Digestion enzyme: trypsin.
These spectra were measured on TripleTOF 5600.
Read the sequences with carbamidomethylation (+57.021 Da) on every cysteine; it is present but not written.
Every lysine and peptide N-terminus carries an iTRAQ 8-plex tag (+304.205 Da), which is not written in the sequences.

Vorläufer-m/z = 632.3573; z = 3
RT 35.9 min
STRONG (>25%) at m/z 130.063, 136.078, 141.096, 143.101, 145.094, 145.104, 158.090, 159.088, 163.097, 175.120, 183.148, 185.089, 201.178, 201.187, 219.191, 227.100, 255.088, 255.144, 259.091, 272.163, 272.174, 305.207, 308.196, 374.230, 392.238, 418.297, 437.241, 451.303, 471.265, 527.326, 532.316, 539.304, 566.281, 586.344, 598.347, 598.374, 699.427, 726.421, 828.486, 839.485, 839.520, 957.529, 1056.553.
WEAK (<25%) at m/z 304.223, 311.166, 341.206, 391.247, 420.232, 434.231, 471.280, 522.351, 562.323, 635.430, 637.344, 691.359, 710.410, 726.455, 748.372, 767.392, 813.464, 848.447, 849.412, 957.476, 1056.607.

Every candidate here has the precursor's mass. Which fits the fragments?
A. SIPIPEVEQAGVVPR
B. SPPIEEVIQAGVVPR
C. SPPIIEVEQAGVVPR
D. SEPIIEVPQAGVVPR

Answer: B (SPPIEEVIQAGVVPR).

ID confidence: near certain, 99%
Fragment ions: 392.238: b1, 957.529: b6, 726.421: y7, 598.374: y6, 527.326: y5, 255.144: y2-NH3, 566.281: int. PPIEE, 437.241: int. PPIE, 699.427: b4, 175.120: y1, 839.520: y8, 272.174: y2, 828.486: b5, 308.196: int. PPI, 158.090: y1-NH3, 586.344: b3, 471.280: b2-H2O, 1056.607: b7